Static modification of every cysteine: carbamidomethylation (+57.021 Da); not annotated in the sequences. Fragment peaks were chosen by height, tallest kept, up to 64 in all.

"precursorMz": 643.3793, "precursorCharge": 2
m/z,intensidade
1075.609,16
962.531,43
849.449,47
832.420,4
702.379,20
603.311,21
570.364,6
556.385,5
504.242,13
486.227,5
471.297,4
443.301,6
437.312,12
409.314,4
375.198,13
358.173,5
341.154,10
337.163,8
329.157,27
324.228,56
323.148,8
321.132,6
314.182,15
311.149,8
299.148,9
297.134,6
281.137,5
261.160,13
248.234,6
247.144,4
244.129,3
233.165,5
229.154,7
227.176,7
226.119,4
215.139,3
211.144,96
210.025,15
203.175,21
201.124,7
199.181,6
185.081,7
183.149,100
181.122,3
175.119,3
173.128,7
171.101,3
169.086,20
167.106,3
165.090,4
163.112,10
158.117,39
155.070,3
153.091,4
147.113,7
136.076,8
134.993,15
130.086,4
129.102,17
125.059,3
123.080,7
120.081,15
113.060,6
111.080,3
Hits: {"LPILFVVENNK": "secure"}
Mods: none
Precursor mass error: -0.1 ppm
Intensity explained: 61%
Bonds covered: 9 of 10
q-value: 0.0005
Source protein: Pyruvate dehydrogenase E1 component subunit alpha (pdhA, Q31LU5)
Species: Synechococcus elongatus
Fragment matches: 147.11 y1+, 261.16 y2+, 375.20 y3+, 504.24 y4+, 603.31 y5+, 702.38 y6+, 849.45 y7+, 962.53 y8+, 1075.61 y9+, 211.14 b2+, 324.23 b3+, 437.31 b4+, 129.10 y1-H2O+, 130.09 y1-NH3+, 244.13 y2-NH3+, 358.17 y3-NH3+, 486.23 y4-H2O+, 832.42 y7-NH3+, 183.15 a2+, 199.18 int(IL-CO), 227.18 int(IL), 247.14 int(FV), 471.30 int(PILF), 570.36 int(PILFV), 120.08 imm(F)

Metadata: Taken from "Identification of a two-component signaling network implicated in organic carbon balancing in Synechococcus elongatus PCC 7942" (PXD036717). Sample: Synechococcus elongatus PCC 7942 = FACHB-805. Sample conditions: strain: PCC 7942; material: cells; genotype: sucrose export strain (CscB-SPS); extract: streptavidin-enriched biotinylated proteins; comparison: NblS-APEX2 bait versus parent strain without fusion. The protease used was trypsin. Instrument = Q Exactive. These are deconvoluted peaks, so an ion of higher charge, the precursor included, can appear at its 1+ m/z.